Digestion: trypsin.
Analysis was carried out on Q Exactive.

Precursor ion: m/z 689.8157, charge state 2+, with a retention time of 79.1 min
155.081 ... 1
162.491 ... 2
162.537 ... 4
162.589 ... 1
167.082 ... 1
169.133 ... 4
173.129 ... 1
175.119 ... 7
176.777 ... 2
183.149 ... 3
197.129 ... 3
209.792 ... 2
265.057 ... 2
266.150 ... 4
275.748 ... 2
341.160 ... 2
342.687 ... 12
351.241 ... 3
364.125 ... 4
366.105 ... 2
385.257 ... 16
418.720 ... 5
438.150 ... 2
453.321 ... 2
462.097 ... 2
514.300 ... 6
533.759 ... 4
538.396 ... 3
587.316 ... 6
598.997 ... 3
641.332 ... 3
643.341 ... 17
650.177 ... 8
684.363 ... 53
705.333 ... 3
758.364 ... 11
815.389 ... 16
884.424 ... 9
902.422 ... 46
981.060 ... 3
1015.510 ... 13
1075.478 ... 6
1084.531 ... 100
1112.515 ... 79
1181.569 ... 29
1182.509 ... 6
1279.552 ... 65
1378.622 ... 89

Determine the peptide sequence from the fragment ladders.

The 2+ precursor at m/z 689.8157 corresponds to a neutral mass of 1377.617 Da.

y series (read from the C-terminus; start 19.018, water plus a proton):
y1 175.119: +156.101 = R
y3 385.257: +210.138 = a gap that may be L/I + P (this step gives no order)
y4 514.300: +129.043 = E
y5 643.341: +129.041 = E
y6 758.364: +115.023 = D
y7 815.389: +57.025 = G
y8 902.422: +87.033 = S
y9 1015.510: +113.088 = L/I
y10 1182.509: +166.999 = S(+79.97)
y11 1279.552: +97.043 = P
From the last y ion up to MH+: 99.07 = V

b-ion series, N-terminus onward, starting at 1.007 (a proton):
b2 197.129: +196.122 = a gap that may be P + V (this step gives no order)
b3 364.125: +166.996 = S(+79.97)

Putting the steps together: VPS[+79.9663]LSGDEE(210.138 Da)R. This is not a full sequence. Mass does not tell L from I, so L stands for either.

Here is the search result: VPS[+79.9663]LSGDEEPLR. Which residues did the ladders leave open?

PL weighs 210.137, for the gap of 210.138.
Total: 1377.618 Da calculated, 1377.617 Da from the precursor.

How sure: confident
Fragment annotation: a(2) at 169.133, y(1) at 175.119, b(2) at 197.129, int PS[+79.9663] at 265.057, b(3)-H3PO4 at 266.150, b(3) at 364.125, y(3) at 385.257, y(4) at 514.300, y(5) at 643.341, y(6) at 758.364, y(7) at 815.389, y(8)-H2O at 884.424, y(8) at 902.422, y(9) at 1015.510, y(10)-H3PO4 at 1084.531, y(11)-H3PO4 at 1181.569, y(10) at 1182.509, y(11) at 1279.552, prec at 1378.622